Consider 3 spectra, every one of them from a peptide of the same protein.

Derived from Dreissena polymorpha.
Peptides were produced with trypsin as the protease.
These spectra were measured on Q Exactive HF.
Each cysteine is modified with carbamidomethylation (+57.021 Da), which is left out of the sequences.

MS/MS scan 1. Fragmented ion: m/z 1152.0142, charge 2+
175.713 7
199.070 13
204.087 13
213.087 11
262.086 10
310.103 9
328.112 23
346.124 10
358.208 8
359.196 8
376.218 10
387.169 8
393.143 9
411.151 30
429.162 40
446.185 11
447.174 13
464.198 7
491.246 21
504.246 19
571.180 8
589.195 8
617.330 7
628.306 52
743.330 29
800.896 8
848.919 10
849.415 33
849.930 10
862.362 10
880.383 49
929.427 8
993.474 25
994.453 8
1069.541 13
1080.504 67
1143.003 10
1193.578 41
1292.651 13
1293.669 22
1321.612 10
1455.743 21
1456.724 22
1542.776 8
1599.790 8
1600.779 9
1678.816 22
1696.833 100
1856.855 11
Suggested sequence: ESETCPGSYVLSIHDHDQTK
Conf.: 0.99
Alternative assignments: -
Fragment annotation: 376.218 -> y3, 491.246 -> y4, 628.306 -> y5, 743.330 -> y6, 880.383 -> y7, 993.474 -> y8, 1080.504 -> y9, 1193.578 -> y10, 1292.651 -> y11, 1455.743 -> y12, 1542.776 -> y13, 1599.790 -> y14, 1696.833 -> y15, 848.919 -> y15++, 1856.855 -> y16, 346.124 -> b3, 447.174 -> b4, 358.208 -> y3-H2O, 359.196 -> y3-NH3, 1678.816 -> y15-H2O, 199.070 -> b2-H2O, 328.112 -> b3-H2O, 429.162 -> b4-H2O, 589.195 -> b5-H2O, 1143.003 -> precursor-H2O++, 262.086 -> int. TC, 504.246 -> int. PGSYV, 617.330 -> int. PGSYVL

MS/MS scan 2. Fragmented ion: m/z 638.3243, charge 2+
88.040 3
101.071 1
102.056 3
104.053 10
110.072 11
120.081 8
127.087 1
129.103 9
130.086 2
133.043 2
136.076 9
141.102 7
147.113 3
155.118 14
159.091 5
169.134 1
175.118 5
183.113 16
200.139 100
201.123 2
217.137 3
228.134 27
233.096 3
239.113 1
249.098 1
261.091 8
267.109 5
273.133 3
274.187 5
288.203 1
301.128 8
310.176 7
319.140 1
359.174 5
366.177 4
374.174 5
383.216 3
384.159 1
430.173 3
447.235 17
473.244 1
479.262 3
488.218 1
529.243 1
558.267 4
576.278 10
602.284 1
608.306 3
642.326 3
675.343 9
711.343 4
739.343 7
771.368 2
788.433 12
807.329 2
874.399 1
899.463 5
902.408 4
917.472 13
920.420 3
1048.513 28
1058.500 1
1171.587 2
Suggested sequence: NIMELVEHYK
Conf.: 0.99
Alternative assignments: -
Fragment annotation: 147.113 -> y1, 310.176 -> y2, 447.235 -> y3, 576.278 -> y4, 675.343 -> y5, 788.433 -> y6, 917.472 -> y7, 1048.513 -> y8, 228.134 -> b2, 359.174 -> b3, 488.218 -> b4, 129.103 -> y1-H2O, 130.086 -> y1-NH3, 558.267 -> y4-H2O, 899.463 -> y7-H2O, 200.139 -> a2, 233.096 -> int. ME-CO, 239.113 -> int. EH-CO, 249.098 -> int. EH-H2O, 261.091 -> int. ME, 267.109 -> int. EH, 273.133 -> int. HY-CO, 301.128 -> int. HY, 366.177 -> int. VEH, 374.174 -> int. IME, 430.173 -> int. EHY, 473.244 -> int. MELV, 479.262 -> int. LVEH, 529.243 -> int. VEHY, 102.056 -> imm(E), 104.053 -> imm(M), 110.072 -> imm(H), 136.076 -> imm(Y)

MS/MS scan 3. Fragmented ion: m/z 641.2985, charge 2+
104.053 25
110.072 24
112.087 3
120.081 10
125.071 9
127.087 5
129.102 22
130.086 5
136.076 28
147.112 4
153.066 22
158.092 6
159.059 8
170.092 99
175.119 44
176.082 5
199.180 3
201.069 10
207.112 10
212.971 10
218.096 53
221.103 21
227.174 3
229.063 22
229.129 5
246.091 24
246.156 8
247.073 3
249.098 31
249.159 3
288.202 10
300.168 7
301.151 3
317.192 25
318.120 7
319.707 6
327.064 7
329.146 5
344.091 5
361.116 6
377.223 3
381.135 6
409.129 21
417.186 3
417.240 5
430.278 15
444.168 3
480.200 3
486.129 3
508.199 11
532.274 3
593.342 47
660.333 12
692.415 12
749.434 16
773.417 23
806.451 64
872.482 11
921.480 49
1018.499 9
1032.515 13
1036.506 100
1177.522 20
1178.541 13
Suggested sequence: NMDDGGVYIAAR
Conf.: 0.99
Alternative assignments: -
Fragment annotation: 175.119 -> y1, 246.156 -> y2, 317.192 -> y3, 430.278 -> y4, 593.342 -> y5, 692.415 -> y6, 749.434 -> y7, 806.451 -> y8, 921.480 -> y9, 1036.506 -> y10, 246.091 -> b2, 361.116 -> b3, 158.092 -> y1-NH3, 229.129 -> y2-NH3, 300.168 -> y3-NH3, 1018.499 -> y10-H2O, 229.063 -> b2-NH3, 344.091 -> b3-NH3, 218.096 -> a2, 247.073 -> int. MD, 329.146 -> int. DGGV, 104.053 -> imm(M), 112.087 -> imm(R-NH3), 136.076 -> imm(Y)

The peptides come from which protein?
Tyrosine-protein kinase (DPMN_083913, A0A9D3Y9P6).

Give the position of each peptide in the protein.
ESETCPGSYVLSIHDHDQTK (154-173), NMDDGGVYIAAR (186-197), NIMELVEHYK (202-211).

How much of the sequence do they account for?
42 of 486 residues, which is 9%.